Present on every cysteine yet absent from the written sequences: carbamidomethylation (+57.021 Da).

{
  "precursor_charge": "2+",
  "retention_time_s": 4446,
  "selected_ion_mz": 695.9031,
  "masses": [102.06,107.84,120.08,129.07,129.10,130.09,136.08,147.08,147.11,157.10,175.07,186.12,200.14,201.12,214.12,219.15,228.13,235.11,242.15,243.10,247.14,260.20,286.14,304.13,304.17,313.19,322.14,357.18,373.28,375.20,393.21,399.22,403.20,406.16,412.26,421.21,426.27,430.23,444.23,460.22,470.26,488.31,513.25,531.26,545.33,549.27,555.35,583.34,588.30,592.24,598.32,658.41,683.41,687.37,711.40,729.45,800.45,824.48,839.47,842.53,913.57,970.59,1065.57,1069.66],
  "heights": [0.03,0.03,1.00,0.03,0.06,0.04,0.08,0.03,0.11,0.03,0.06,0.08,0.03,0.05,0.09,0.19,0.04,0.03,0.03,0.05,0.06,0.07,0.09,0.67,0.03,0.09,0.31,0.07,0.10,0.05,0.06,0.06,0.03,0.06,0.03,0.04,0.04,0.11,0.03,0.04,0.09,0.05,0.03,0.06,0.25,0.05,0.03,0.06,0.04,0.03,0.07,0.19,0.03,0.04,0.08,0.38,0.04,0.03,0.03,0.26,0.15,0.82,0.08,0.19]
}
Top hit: SSFVGAIAIGDLIK
ID confidence: 0.99
PTMs: none | Chemical formula: C64H107N15O19 | Theoretical neutral mass: 1389.7868 Da | Precursor error: +3.5 ppm | Intensity explained: 81% | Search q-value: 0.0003 | From protein: T-complex protein 1 subunit beta (LOC116289398, A0A6P8HHW9) | Location: 25-38 | Termini: one end was not made by the enzyme | Residues whose order the peaks leave open: none
Fragment matches:
- imm F, 120.08
- int(GA), 129.07
- y1-H2O, 129.10
- y1-NH3, 130.09
- a2, 147.08
- y1, 147.11
- int(VG), 157.10
- b2, 175.07
- int(FV-CO), 219.15
- int(VGA), 228.13
- int(SF), 235.11
- int(GAI), 242.15
- int(FV), 247.14
- y2, 260.20
- int(IGD), 286.14
- b3-H2O, 304.13
- int(FVG), 304.17
- int(GAIA), 313.19
- b3, 322.14
- int(AIGD), 357.18
- y3, 373.28
- int(FVGA), 375.20
- a4, 393.21
- int(IGDL), 399.22
- b4-H2O, 403.20
- b4, 421.21
- b5-H2O, 460.22
- y4, 488.31
- b6-H2O, 531.26
- y5, 545.33
- b6, 549.27
- y6, 658.41
- y7, 729.45
- y8, 842.53
- y9, 913.57
- y10, 970.59
- y11, 1069.66

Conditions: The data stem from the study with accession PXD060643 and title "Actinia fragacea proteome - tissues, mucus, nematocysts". This sample is of Actinia fragacea origin. Conditions of this sample: extract: SDT buffer protein extract, trypsin digest. Digestion of the proteins employed trypsin. The mass spectrometer used was Q Exactive HF, with HCD as the fragmentation method.